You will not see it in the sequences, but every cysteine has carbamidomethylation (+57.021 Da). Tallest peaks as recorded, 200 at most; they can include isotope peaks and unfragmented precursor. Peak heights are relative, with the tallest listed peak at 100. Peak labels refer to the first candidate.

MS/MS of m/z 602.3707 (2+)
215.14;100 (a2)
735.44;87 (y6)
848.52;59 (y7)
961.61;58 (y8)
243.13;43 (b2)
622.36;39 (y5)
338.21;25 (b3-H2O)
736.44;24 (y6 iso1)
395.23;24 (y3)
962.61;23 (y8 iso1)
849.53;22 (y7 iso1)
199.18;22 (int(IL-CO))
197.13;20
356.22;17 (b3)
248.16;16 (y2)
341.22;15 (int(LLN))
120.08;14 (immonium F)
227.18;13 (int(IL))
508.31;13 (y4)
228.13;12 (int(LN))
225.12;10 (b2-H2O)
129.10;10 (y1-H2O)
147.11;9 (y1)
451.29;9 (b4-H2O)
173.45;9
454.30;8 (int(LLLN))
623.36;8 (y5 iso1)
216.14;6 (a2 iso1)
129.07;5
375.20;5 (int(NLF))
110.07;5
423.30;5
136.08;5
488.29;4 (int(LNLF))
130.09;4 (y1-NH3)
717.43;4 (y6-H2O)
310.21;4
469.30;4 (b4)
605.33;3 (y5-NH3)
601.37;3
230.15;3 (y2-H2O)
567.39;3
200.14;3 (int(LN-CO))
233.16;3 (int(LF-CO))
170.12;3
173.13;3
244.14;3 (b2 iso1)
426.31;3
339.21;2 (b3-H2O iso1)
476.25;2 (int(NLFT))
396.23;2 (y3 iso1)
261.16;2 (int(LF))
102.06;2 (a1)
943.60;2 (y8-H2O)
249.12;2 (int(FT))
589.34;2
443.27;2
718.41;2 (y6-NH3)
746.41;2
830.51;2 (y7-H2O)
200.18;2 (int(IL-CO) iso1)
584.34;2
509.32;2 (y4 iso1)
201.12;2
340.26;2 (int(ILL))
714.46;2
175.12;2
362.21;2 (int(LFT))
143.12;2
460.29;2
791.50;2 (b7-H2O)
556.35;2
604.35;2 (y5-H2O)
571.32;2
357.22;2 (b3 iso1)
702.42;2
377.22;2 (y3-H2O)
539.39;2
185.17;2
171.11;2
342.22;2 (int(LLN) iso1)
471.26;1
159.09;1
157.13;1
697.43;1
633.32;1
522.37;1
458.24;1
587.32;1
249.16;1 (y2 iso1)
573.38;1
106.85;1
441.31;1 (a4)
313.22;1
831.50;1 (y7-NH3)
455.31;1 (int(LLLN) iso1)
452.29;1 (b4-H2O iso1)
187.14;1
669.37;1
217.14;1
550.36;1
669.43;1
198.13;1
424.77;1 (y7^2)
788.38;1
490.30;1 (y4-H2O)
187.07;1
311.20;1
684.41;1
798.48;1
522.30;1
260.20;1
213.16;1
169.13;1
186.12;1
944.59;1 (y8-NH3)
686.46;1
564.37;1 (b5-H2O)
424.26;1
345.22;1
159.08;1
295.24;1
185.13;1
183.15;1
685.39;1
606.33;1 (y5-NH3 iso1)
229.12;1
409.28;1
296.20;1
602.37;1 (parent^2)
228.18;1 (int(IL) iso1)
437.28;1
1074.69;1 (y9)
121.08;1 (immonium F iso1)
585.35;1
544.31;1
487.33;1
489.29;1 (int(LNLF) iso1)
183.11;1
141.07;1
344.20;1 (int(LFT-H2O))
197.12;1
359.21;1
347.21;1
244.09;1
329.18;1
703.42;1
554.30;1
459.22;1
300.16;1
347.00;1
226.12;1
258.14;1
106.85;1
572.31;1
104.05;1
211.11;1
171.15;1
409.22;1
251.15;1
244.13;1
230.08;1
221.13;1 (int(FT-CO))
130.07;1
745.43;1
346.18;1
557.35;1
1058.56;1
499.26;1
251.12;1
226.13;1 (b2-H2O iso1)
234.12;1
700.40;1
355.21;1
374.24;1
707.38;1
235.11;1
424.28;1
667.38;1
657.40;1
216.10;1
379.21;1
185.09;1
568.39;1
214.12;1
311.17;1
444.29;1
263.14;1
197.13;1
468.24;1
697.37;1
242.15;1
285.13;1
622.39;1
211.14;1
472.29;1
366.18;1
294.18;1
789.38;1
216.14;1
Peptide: EILLLNLFTK (prob. 0.99)
Modified residues: none
Chemical formula: C58H98N12O15
Calculated mass: 1202.7275 Da
Mass error: -0.5 ppm
Cleavages seen: 9 of 9
Taxon: Sulfurospirillum multivorans
Observed mass: 1202.727 Da

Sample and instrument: Organisms in this study: Sulfurospirillum multivorans and Sulfurospirillum cavolei NBRC 109482. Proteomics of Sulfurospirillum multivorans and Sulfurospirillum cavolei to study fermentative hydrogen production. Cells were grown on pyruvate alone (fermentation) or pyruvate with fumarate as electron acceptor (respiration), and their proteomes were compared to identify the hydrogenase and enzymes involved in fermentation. The sample was digested using trypsin. Mass spectrometer Orbitrap Fusion, fragmentation HCD.